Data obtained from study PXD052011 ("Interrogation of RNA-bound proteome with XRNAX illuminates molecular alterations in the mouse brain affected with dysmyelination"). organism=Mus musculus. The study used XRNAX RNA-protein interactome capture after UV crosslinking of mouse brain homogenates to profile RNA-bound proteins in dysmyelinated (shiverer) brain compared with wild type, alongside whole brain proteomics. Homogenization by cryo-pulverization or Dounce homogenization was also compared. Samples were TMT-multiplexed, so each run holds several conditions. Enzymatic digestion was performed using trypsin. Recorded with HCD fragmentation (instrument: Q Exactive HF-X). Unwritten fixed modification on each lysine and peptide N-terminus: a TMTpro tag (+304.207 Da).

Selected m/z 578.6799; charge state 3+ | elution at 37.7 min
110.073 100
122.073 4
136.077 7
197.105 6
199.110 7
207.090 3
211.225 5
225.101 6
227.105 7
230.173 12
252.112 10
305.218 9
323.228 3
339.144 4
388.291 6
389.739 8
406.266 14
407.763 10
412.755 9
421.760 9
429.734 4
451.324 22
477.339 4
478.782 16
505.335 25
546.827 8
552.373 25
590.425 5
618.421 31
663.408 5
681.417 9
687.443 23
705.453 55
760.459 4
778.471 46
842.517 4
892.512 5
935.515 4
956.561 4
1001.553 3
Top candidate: TVISHNPETK, probability 99%
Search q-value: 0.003
Specificity: one end was not made by the enzyme
Order not shown by the fragments: none
Fragment ions: y1 (451.32); y2 (552.37); y3 (681.42); y4 (778.47); y4++ (389.74); y5 (892.51); b1 (406.27); b2 (505.34); b3 (618.42); b4 (705.45); b5 (842.52); b5++ (421.76); b6 (956.56); b6++ (478.78); y3-H2O (663.41); y4-H2O (760.46); b4-H2O (687.44); b5-H2O++ (412.76); a2 (477.34); a3 (590.43); internal-SH-CO (197.11); internal-PE-CO (199.11); internal-SH-H2O (207.09); internal-SH (225.10); internal-PE (227.11); internal-HN (252.11); internal-SHN (339.14); imm H (110.07); intact tag (305.22)